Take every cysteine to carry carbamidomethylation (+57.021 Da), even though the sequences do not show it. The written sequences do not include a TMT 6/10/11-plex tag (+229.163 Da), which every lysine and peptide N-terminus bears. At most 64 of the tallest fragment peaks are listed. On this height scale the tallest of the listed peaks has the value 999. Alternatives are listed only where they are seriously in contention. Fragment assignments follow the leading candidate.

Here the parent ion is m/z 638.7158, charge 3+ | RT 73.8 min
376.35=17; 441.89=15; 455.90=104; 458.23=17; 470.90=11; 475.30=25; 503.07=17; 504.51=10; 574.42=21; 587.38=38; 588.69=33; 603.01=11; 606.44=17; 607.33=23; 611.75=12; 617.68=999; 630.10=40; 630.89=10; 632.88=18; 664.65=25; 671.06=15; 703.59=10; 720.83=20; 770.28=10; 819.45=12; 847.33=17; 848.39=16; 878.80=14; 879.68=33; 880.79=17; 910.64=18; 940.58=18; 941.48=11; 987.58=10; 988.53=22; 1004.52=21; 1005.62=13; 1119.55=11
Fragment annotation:
| m/z | ion |
|---|---|
| 455.90 | b4++ |
| 587.38 | b1 |
| 664.65 | y10++ |
| 475.30 | y2 |
| 1004.52 | y7 |
| 574.42 | y3 |
| 1005.62 | y7 isotope |
Best match: KPPEPGM[+15.9949]EVVK, probability 99%
Precursor error: -0.5 ppm; Cleavages seen: 4 of 10; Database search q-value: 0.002; Source protein: Phosphoribosylformylglycinamidine synthase (Pfas, Q5SUR0); Species: Mus musculus; Neutral mass: 1913.126 Da; Stretches of unproven order: P2-E4, P5-E8, V10-K11

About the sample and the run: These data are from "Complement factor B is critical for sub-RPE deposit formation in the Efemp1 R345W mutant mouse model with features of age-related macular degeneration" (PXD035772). The origin of the sample is Mus musculus. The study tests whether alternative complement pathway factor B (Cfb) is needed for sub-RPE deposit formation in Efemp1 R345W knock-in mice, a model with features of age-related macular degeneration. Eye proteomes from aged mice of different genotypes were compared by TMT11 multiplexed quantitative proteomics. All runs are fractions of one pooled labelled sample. Protein digestion was performed with trypsin. Acquired on Orbitrap Fusion Lumos with CID. MS2 resolution: low (0.5 m/z tolerance).